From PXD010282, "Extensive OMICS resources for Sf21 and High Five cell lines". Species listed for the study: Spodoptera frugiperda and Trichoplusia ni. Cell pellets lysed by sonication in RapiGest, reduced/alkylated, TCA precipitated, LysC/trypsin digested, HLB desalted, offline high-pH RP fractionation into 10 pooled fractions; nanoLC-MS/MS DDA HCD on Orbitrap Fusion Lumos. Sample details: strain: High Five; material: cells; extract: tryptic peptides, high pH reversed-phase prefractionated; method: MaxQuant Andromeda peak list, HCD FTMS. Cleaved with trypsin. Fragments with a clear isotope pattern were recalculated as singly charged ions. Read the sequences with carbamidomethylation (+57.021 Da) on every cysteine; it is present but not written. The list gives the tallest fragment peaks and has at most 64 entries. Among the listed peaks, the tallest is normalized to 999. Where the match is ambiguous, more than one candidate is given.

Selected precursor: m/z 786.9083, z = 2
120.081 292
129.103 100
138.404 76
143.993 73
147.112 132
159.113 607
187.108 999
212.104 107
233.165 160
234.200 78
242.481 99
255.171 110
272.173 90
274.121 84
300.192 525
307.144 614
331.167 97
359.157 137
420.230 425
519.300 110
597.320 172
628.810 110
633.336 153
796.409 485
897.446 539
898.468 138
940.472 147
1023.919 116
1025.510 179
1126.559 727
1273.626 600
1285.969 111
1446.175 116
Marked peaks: 120.081 is imm. F | 129.103 is y1-H2O | 147.112 is y1 | 159.113 is a2 | 187.108 is b2 | 274.121 is int(LC) | 300.192 is b3 | 307.144 is y2 | 420.230 is y3 | 519.300 is y4 | 628.810 is y10-NH3^2+ | 633.336 is y5 | 796.409 is y6 | 897.446 is y7 | 940.472 is b8 | 1025.510 is y8 | 1126.559 is y9 | 1273.626 is y10
Top hit: SVLFTQTYNVLCK [0.99]
Theoretical neutral mass: 1571.8018 Da | Precursor mass error: +0.2 ppm | Share of listed intensity explained: 80% | Cleavages seen: 11 of 12 | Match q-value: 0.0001 | Protein match: Uncharacterized protein LOC113503217 isoform X1 (LOC113503217, A0A7E5WJJ8) | Position in protein: 795-807 | Protein's organism: Trichoplusia ni